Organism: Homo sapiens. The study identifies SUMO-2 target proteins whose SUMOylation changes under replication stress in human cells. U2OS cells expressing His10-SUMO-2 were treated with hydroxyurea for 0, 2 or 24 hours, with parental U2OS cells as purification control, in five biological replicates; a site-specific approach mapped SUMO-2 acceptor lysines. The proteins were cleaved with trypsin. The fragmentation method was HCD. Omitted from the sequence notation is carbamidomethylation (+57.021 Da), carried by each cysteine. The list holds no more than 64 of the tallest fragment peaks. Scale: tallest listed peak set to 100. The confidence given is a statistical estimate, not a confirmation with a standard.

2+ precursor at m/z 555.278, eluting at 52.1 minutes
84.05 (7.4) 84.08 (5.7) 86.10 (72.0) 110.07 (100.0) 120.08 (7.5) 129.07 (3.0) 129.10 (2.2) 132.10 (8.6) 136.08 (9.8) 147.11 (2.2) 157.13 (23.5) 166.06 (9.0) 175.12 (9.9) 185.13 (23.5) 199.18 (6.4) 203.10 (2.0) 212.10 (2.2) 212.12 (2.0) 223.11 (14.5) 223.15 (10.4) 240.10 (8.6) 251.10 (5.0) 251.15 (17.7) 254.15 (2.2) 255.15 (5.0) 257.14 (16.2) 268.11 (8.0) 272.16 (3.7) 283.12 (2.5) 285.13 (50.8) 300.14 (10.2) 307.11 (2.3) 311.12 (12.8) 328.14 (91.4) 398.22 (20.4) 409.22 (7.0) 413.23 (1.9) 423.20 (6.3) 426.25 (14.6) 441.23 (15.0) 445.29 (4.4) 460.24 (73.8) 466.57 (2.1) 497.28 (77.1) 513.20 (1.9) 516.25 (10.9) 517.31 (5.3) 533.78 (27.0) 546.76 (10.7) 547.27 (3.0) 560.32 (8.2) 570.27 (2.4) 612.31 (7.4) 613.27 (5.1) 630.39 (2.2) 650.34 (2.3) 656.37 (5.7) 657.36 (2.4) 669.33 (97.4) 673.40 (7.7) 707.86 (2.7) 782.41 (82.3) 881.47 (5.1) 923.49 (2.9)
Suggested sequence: (+43.01)-FHLGDAPGPR
Confidence: very high
Molecular formula: C49H72N16O14
Calculated monoisotopic mass: 1108.5414 Da
Share of listed intensity explained: 67%
From protein: Zinc finger protein 444 (ZNF444, Q8N0Y2)
Protein positions: 26-35
Taxon: Homo sapiens
Order not fixed by the main ion series: P7-P9
Fragment assignments:
84.05 (7.4)(none) 84.08 (5.7)(none) 86.10 (72.0)(immonium L/I) 110.07 (100.0)(immonium H) 120.08 (7.5)(immonium F) 129.07 (3.0)(none) 129.10 (2.2)(none) 132.10 (8.6)(none) 136.08 (9.8)(none) 147.11 (2.2)(none) 157.13 (23.5)(none) 166.06 (9.0)(none) 175.12 (9.9)(y1) 185.13 (23.5)(none) 199.18 (6.4)(none) 203.10 (2.0)(none) 212.10 (2.2)(none) 212.12 (2.0)(none) 223.11 (14.5)(none) 223.15 (10.4)(internal HL-CO) 240.10 (8.6)(none) 251.10 (5.0)(none) 251.15 (17.7)(internal HL) 254.15 (2.2)(none) 255.15 (5.0)(y2-NH3) 257.14 (16.2)(none) 268.11 (8.0)(none) 272.16 (3.7)(none) 283.12 (2.5)(none) 285.13 (50.8)(none) 300.14 (10.2)(a2) 307.11 (2.3)(none) 311.12 (12.8)(none) 328.14 (91.4)(b2) 398.22 (20.4)(none) 409.22 (7.0)(y4-NH3) 413.23 (1.9)(a3) 423.20 (6.3)(internal HLGD) 426.25 (14.6)(y4) 441.23 (15.0)(b3) 445.29 (4.4)(none) 460.24 (73.8)(y9++) 466.57 (2.1)(none) 497.28 (77.1)(y5) 513.20 (1.9)(none) 516.25 (10.9)(none) 517.31 (5.3)(none) 533.78 (27.0)(none) 546.76 (10.7)(p-NH3++) 547.27 (3.0)(none) 560.32 (8.2)(none) 570.27 (2.4)(none) 612.31 (7.4)(y6) 613.27 (5.1)(b5) 630.39 (2.2)(none) 650.34 (2.3)(none) 656.37 (5.7)(none) 657.36 (2.4)(none) 669.33 (97.4)(y7) 673.40 (7.7)(none) 707.86 (2.7)(none) 782.41 (82.3)(y8) 881.47 (5.1)(none) 923.49 (2.9)(none)